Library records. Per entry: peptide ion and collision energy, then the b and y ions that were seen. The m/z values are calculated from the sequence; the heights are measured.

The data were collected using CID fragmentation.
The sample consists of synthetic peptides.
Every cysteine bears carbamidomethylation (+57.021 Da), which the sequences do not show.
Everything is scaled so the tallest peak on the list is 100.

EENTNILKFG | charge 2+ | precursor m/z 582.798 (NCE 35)
[223.11,61%] y_2
[259.09,5%] b_2
[289.19,1%] y_5(2+)
[346.21,1%] y_6(2+)
[351.20,100%] y_3
[373.14,1%] b_3
[453.76,4%] y_8(2+)
[464.29,83%] y_4
[471.75,6%] b_8(2+)
[474.18,4%] b_4
[518.28,3%] y_9(2+)
[545.28,19%] b_9(2+)
[577.37,1%] y_5
[588.23,1%] b_5
[691.41,18%] y_6
[701.31,22%] b_6
[792.46,8%] y_7
[814.39,41%] b_7
[906.50,17%] y_8
[942.49,62%] b_8
[1035.55,1%] y_9
[1089.56,1%] b_9

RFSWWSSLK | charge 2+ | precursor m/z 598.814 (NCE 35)
[260.20,12%] y_2
[289.15,1%] b_4(2+)
[304.18,2%] b_2
[310.67,1%] y_5(2+)
[347.23,14%] y_3
[382.19,19%] b_5(2+)
[391.21,4%] b_3
[425.70,1%] b_6(2+)
[434.26,23%] y_4
[447.23,1%] y_7(2+)
[469.22,1%] b_7(2+)
[520.76,1%] y_8(2+)
[577.29,28%] b_4
[620.34,11%] y_5
[763.37,44%] b_5
[806.42,6%] y_6
[850.40,32%] b_6
[893.45,6%] y_7
[937.43,65%] b_7
[1040.52,14%] y_8
[1050.52,100%] b_8

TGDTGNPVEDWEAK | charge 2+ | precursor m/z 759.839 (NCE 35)
[218.15,1%] y_2
[274.10,3%] b_3
[347.19,3%] y_3
[375.15,4%] b_4
[432.17,2%] b_5
[487.23,2%] y_8(2+)
[533.27,13%] y_4
[544.26,1%] y_9(2+)
[546.22,17%] b_6
[572.77,1%] y_10(2+)
[623.29,5%] y_11(2+)
[643.27,2%] b_7
[648.30,15%] y_5
[680.80,4%] y_12(2+)
[709.32,2%] y_13(2+)
[742.34,13%] b_8
[777.34,17%] y_6
[871.38,5%] b_9
[876.41,5%] y_7
[973.46,100%] y_8
[986.41,7%] b_10
[1087.51,12%] y_9
[1144.53,17%] y_10
[1172.49,4%] b_11
[1245.57,5%] y_11
[1301.53,5%] b_12
[1360.60,1%] y_12
[1372.57,3%] b_13

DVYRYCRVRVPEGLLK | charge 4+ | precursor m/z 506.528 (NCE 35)
[147.11,1%] y_1
[187.14,2%] y_3(2+)
[215.10,1%] b_2
[260.20,1%] y_2
[280.18,1%] y_5(2+)
[304.53,1%] y_8(3+)
[328.70,1%] y_6(2+)
[338.49,1%] b_7(3+)
[349.17,1%] b_5(2+)
[373.28,1%] y_3
[378.17,1%] b_3
[378.24,1%] y_7(2+)
[389.58,1%] y_10(3+)
[423.55,2%] b_9(3+)
[429.18,1%] b_6(2+)
[430.30,1%] y_4
[442.93,1%] y_11(3+)
[456.29,1%] y_8(2+)
[456.57,1%] b_10(3+)
[497.28,2%] y_12(3+)
[531.94,4%] b_12(3+)
[534.27,1%] b_4
[549.32,1%] y_13(3+)
[550.94,11%] b_13(3+)
[556.77,1%] b_8(2+)
[559.34,1%] y_5
[588.64,22%] b_14(3+)
[626.33,100%] b_15(3+)
[634.82,1%] b_9(2+)
[636.69,1%] y_15(3+)
[656.40,1%] y_6
[663.89,1%] y_11(2+)
[684.35,1%] b_10(2+)
[697.33,1%] b_5
[745.42,1%] y_12(2+)
[755.47,1%] y_7
[797.40,1%] b_12(2+)
[823.47,2%] y_13(2+)
[825.91,2%] b_13(2+)
[857.36,1%] b_6
[882.45,15%] b_14(2+)
[911.57,1%] y_8
[954.54,1%] y_15(2+)
[1010.64,1%] y_9
[1013.46,1%] b_7
[1112.53,1%] b_8
[1593.80,1%] b_12

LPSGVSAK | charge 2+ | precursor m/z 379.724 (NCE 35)
[147.11,1%] y_1
[202.63,1%] y_4(2+)
[211.14,10%] b_2
[218.15,1%] y_2
[231.14,1%] y_5(2+)
[274.66,1%] y_6(2+)
[298.18,1%] b_3
[305.18,1%] y_3
[323.18,100%] y_7(2+)
[355.20,2%] b_4
[404.25,1%] y_4
[454.27,1%] b_5
[461.27,5%] y_5
[541.30,1%] b_6
[548.30,33%] y_6
[612.34,1%] b_7
[645.36,24%] y_7

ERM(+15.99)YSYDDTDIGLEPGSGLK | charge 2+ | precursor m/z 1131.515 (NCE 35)
[317.22,1%] y_3
[404.25,2%] y_4
[433.19,1%] b_3
[461.27,3%] y_5
[485.78,1%] y_10(2+)
[543.30,1%] y_11(2+)
[558.32,92%] y_6
[593.82,1%] y_12(2+)
[596.25,2%] b_4
[651.33,1%] y_13(2+)
[683.28,1%] b_5
[687.37,15%] y_7
[703.28,1%] b_11(2+)
[788.34,1%] b_13(2+)
[790.38,1%] y_15(2+)
[800.45,5%] y_8
[846.35,3%] b_6
[852.86,1%] b_14(2+)
[857.47,30%] y_9
[901.38,1%] b_15(2+)
[915.43,3%] y_17(2+)
[961.37,38%] b_7
[970.56,100%] y_10
[973.41,1%] b_17(2+)
[1001.92,3%] b_18(2+)
[1058.46,21%] b_19(2+)
[1066.99,43%] y_19(2+)
[1076.40,47%] b_8
[1085.58,6%] y_11
[1177.45,2%] b_9
[1186.63,59%] y_12
[1292.47,57%] b_10
[1301.66,50%] y_13
[1405.56,17%] b_11
[1416.69,6%] y_14
[1462.58,2%] b_12
[1575.66,11%] b_13
[1579.75,4%] y_15
[1666.78,2%] y_16
[1704.71,58%] b_14
[1801.76,1%] b_15
[1829.84,2%] y_17
[1858.78,1%] b_16
[1945.81,1%] b_17
[1976.88,1%] y_18

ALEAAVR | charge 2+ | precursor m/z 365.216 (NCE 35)
[175.12,5%] y_1
[185.13,40%] b_2
[273.16,5%] y_5(2+)
[274.19,6%] y_2
[314.17,12%] b_3
[329.70,4%] y_6(2+)
[345.22,10%] y_3
[385.21,5%] b_4
[416.26,26%] y_4
[456.25,4%] b_5
[545.30,100%] y_5
[555.31,3%] b_6
[658.39,1%] y_6

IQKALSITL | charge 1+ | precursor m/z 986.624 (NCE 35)
[346.23,1%] y_3
[370.24,3%] b_3
[433.27,1%] y_4
[441.28,8%] b_4
[546.35,1%] y_5
[554.37,19%] b_5
[617.39,1%] y_6
[641.40,17%] b_6
[745.48,18%] y_7
[754.48,100%] b_7
[855.53,45%] b_8
[873.54,4%] y_8